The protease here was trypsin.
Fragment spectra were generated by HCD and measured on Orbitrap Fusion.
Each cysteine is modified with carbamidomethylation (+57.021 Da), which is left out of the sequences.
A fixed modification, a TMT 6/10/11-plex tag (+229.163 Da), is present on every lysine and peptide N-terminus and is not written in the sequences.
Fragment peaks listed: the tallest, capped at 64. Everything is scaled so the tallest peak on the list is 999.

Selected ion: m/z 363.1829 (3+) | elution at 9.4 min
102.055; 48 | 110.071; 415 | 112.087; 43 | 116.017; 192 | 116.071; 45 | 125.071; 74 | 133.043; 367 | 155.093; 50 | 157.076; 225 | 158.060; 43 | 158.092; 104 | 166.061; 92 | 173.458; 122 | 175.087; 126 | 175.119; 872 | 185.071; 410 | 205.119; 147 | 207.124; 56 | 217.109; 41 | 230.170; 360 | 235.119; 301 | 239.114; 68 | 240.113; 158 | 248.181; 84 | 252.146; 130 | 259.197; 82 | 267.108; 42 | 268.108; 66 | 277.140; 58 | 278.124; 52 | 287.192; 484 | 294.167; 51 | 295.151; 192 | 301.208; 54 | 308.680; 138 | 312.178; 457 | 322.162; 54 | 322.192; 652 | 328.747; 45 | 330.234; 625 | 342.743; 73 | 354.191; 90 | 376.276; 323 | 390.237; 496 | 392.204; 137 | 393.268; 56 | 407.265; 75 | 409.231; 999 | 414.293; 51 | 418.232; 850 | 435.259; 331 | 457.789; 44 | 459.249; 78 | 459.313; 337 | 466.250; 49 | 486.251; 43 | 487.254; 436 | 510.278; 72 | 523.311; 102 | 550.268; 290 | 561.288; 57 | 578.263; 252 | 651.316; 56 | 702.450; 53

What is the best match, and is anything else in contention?
GMCTPHR (prob. 99%)

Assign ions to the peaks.
- y3, 409.23
- y1, 175.12
- b2, 418.23
- a2, 390.24
- b1, 287.19
- y2, 312.18
- immonium H, 110.07
- immonium C(cam), 133.04
- cleaved tag, 230.17
- internal PH, 235.12
- a3, 550.27
- b3, 578.26
- y2-NH3, 295.15
- y3++, 205.12
- y3-NH3, 392.20
- y1-NH3, 158.09
- a1, 259.20
- y4, 510.28
- internal PH-CO, 207.12
- y2-H2O, 294.17
- immonium R-NH3, 112.09